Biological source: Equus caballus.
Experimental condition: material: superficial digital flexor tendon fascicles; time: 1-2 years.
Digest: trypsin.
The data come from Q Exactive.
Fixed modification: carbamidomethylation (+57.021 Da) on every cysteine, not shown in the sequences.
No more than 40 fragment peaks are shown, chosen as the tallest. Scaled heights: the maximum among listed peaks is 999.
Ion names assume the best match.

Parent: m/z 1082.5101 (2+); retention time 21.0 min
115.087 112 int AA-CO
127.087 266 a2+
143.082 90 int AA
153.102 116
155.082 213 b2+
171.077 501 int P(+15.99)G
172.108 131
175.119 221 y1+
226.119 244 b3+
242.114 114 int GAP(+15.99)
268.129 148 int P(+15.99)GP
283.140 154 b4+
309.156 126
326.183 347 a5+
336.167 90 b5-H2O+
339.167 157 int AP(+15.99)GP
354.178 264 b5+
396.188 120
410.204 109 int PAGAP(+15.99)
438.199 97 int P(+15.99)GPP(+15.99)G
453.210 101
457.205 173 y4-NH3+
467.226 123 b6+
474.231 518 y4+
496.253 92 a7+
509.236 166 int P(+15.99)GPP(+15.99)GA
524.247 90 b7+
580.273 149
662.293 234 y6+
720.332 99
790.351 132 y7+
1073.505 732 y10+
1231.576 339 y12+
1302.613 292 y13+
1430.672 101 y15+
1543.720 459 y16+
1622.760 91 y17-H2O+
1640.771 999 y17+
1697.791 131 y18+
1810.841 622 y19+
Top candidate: GPAGAP(+15.99)GPP(+15.99)GAAGTP(+15.99)GLQGMP(+15.99)GER
Match confidence: 75%
Also possible: none